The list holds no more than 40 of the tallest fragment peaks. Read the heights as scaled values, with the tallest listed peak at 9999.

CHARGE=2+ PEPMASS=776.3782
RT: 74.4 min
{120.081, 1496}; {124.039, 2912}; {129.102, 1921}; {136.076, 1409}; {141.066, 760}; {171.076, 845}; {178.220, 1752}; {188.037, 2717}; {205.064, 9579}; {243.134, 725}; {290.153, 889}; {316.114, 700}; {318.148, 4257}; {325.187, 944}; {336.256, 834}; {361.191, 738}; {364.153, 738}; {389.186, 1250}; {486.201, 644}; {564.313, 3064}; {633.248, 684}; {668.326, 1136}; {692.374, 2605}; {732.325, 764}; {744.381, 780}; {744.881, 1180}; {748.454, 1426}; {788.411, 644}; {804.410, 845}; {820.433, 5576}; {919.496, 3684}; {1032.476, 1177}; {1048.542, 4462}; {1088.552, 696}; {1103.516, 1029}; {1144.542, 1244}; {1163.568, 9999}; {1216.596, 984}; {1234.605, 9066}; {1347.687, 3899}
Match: GM(ox)IADEVQQRFEL, probability 99%
Modified residues: oxidation on M2
Molecular formula: C66H106N18O23S
Calculated monoisotopic mass: 1550.7399 Da
Precursor error: +1.3 ppm
Cleavages seen: 9 of 12
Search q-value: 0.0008
Source protein: L-2-hydroxyglutarate dehydrogenase, mitochondrial (L2HGDH, Q9H9P8)
Residues: 451-463
Taxon: Homo sapiens
Observed mass: 1550.742 Da
Order taken from the database: G1-M2, F11-L13
What each peak is: imm. F 120.081, b2-CH4SO 141.066, b2 205.064, y2-H2O 243.134, a3 290.153, internal ADE 316.114, b3 318.148, b4-CH4SO 325.187, a4 361.191, b4 389.186, b5-H2O 486.201, y4 564.313, b6 633.248, b7-CH4SO 668.326, y5 692.374, b7 732.325, p-CH4SO++ 744.381, p-CH4SO++ isotope 744.881, y6 820.433, y7 919.496, y8 1048.542, b10 1144.542, y9 1163.568, y10-H2O 1216.596, y10 1234.605, y11 1347.687

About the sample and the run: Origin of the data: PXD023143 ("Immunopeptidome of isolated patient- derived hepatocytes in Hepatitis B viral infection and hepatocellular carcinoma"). This sample is of Homo sapiens origin. Sample conditions: extract: HLA-I bound peptides (immunoprecipitation). The samples were not digested with a protease. Spectra from Orbitrap Fusion Lumos, fragmentation method HCD.